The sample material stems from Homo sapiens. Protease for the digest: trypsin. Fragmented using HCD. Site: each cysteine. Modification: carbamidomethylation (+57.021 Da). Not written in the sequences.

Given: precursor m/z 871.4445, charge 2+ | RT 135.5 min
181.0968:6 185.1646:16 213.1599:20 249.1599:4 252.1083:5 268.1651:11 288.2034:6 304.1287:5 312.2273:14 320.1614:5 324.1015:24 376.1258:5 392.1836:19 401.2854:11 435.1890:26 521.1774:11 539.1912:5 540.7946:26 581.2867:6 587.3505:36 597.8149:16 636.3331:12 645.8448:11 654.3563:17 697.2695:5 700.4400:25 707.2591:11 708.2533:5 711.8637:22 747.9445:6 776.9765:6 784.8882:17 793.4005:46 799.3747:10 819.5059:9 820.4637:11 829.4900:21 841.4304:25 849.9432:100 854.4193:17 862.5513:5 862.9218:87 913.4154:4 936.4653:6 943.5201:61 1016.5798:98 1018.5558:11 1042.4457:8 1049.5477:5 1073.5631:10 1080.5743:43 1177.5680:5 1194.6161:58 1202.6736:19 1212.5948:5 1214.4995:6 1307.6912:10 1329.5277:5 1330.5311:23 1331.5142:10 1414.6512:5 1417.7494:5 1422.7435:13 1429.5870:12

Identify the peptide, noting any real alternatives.
(+43.01)-LYDLNHNEIGELIR [firm]

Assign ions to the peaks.
int(NH) 252.1083
y2 288.2034
b2 320.1614
int(YDL) 392.1836
y3 401.2854
b3 435.1890
y9^2 540.7946
y5 587.3505
y10^2 597.8149
y11-NH3^2 645.8448
y11^2 654.3563
y6 700.4400
y12^2 711.8637
y13-NH3^2 784.8882
y13^2 793.4005
b6 799.3747
y7 829.4900
parent-NH3^2 862.9218
b7 913.4154
y8 943.5201
b8 1042.4457
y9 1080.5743
y10 1194.6161
y11 1307.6912
y12 1422.7435